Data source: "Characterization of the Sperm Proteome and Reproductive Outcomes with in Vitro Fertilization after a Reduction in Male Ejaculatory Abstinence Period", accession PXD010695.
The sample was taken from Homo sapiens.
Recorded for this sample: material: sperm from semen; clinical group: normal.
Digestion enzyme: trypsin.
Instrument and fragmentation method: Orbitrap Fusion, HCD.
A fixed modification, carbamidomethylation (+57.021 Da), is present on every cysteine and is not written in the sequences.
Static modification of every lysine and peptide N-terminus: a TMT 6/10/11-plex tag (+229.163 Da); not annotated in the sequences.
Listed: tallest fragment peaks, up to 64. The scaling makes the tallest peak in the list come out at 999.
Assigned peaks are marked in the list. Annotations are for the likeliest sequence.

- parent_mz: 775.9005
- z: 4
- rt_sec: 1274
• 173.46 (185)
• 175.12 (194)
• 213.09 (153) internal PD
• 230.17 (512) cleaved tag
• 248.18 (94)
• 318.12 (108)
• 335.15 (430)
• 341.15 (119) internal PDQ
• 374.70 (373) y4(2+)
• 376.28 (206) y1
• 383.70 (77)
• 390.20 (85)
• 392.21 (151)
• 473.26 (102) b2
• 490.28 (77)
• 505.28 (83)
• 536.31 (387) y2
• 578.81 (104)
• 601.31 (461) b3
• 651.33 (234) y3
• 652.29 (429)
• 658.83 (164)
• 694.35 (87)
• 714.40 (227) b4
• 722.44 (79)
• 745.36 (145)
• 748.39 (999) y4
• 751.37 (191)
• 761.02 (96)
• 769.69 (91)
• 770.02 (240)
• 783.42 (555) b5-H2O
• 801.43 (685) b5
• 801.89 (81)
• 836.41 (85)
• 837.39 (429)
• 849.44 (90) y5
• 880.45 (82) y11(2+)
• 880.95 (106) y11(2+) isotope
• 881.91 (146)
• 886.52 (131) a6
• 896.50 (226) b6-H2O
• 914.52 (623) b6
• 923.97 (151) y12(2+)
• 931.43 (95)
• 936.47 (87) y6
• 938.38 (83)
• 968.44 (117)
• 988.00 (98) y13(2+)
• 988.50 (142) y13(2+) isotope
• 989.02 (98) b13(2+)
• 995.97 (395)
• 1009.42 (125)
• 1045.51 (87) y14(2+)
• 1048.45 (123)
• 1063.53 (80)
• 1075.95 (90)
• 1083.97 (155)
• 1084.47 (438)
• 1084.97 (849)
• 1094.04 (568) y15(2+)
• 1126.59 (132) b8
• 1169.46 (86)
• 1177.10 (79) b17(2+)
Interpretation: ENQLSLPDQSYKDTSSTPDCK
Assignment confidence: 99%
Mods: only the fixed ones
Molecular formula: C123[13C]12H217N30[15N]3O47S
Bond coverage: 16 of 20
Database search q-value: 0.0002
Measured neutral mass: 3099.573 Da
Residues the ladder does not order: E1-N2, Y11-D13, T14-S15